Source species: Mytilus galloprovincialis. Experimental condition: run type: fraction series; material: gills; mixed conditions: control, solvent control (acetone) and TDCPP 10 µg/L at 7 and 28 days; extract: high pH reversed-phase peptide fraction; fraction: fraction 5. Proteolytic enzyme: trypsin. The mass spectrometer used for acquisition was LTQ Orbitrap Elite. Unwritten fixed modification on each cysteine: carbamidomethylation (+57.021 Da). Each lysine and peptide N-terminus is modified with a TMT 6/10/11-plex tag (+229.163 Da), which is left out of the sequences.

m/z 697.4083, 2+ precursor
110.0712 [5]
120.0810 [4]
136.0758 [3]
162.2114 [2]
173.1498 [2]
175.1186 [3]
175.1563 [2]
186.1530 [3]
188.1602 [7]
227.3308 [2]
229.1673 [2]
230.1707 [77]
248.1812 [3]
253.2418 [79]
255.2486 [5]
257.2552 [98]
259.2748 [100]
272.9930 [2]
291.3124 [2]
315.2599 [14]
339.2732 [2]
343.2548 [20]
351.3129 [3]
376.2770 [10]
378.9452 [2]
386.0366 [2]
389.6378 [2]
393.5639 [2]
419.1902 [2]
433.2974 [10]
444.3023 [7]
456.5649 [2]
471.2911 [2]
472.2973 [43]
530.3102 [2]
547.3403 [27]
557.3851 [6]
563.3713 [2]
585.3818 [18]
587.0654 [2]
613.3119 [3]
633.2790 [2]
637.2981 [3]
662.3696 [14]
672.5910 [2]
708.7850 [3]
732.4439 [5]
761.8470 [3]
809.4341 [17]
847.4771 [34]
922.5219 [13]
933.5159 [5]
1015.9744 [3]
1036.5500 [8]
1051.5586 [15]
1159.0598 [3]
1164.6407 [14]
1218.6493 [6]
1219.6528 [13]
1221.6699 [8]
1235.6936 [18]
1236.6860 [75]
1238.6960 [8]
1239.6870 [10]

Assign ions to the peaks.
imm. F (120.0810); intact tag (230.1707); a1 (315.2599); b1 (343.2548); y1 (376.2770); y2 (433.2974); a2 (444.3023); b2 (472.2973); y3-NH3 (530.3102); y3 (547.3403); a3 (557.3851); b3 (585.3818); y4 (662.3696); b4 (732.4439); y5 (809.4341); b5 (847.4771); y6 (922.5219); y7 (1051.5586)

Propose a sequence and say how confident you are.
LELFDNGK, probability 99%

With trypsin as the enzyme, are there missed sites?
The peptide contains none.

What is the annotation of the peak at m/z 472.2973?
m/z 472.2973 is due to b2, that is, the first 2 residues (LE), charge 1+.

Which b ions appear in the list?
b1, b2, b3, b4 and b5.

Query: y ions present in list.
y1, y2, y3, y4, y5, y6 and y7.